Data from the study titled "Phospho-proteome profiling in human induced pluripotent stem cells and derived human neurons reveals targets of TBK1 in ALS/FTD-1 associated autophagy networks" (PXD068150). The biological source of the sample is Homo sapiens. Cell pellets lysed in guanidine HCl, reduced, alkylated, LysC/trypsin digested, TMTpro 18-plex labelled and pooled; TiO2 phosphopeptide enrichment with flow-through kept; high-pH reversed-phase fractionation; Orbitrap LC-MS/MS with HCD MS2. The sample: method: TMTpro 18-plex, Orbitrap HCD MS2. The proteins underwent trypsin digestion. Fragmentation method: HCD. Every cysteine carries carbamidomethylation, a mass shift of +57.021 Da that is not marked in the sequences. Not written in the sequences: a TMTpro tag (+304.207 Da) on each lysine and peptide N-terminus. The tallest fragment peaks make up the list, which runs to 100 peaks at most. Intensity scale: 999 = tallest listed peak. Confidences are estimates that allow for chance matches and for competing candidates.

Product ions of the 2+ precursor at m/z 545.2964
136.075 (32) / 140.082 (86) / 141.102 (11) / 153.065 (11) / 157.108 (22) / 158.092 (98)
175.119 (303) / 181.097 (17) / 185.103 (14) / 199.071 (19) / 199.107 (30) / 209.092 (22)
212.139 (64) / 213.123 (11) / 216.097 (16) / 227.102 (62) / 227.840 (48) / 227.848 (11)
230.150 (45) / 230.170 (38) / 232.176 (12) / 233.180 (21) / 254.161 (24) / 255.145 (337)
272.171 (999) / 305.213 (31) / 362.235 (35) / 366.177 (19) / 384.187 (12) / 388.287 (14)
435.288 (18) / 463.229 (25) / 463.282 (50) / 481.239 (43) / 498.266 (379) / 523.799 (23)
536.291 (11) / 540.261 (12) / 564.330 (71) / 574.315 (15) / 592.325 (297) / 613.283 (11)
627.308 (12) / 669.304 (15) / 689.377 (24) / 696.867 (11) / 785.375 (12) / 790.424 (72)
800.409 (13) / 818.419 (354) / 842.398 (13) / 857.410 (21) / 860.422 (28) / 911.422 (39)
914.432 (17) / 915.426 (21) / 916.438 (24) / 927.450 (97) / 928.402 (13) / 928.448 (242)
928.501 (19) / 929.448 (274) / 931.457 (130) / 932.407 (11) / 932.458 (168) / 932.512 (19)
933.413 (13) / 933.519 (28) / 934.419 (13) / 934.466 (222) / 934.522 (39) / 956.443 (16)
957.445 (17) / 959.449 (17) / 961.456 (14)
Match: GTEPEPR
Estimated confidence: very high
Molecular formula: C40[13C]7H77N11[15N]2O16
Intensity explained: 61%
Bonds covered: 6 of 6
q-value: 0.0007
Protein: 3-mercaptopyruvate sulfurtransferase (MPST, P25325)
Protein positions: 191-197
Neutral mass: 1088.578 Da
Order not shown by the fragments: none
What each peak is:
- y2, 272.171
- y4, 498.266
- b5, 818.419
- y2-NH3, 255.145
- y1, 175.119
- b3, 592.325
- y1-NH3, 158.092
- a5, 790.424
- a3, 564.330
- internal EP, 227.102
- b2, 463.282
- y4-NH3, 481.239
- b1, 362.235
- intact tag, 305.213
- internal EP-CO, 199.107
- b4, 689.377
- y2-H2O, 254.161
- internal EP-H2O, 209.092
- y1-H2O, 157.108
- a2, 435.288
- b3-H2O, 574.315
- b5-H2O, 800.409
- y3-NH3, 384.187
- y5, 627.308
- parent-H2O²⁺, 536.291